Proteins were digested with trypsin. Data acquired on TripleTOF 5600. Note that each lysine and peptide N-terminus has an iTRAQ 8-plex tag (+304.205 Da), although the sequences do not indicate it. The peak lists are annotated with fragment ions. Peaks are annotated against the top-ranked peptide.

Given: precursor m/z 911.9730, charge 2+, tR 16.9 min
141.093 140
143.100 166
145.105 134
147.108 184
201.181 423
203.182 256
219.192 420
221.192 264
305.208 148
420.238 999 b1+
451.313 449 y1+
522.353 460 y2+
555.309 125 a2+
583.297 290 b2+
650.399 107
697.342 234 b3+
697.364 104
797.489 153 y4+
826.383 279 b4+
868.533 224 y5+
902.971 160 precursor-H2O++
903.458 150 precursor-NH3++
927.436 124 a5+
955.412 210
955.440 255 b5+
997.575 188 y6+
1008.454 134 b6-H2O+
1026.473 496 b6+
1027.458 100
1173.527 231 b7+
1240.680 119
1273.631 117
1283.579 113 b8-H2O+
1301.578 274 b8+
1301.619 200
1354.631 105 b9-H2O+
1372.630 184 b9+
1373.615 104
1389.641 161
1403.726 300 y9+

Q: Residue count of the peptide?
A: 10 residues in total.

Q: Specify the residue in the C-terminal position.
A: K, that is, lysine.

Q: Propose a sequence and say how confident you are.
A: DYNEEAFQAK 99%

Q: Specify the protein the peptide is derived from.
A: Large ribosomal subunit protein uL3 (rpl3, A0A097QTG5), residues 118 to 127.

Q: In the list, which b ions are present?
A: b1, b2, b3, b4, b5, b6, b7, b8 and b9.

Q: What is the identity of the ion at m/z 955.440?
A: Peak m/z 955.440 -> b5+: the first 5 residues (DYNEE), charge 1+.

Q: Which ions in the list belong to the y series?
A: y1, y2, y4, y5, y6 and y9.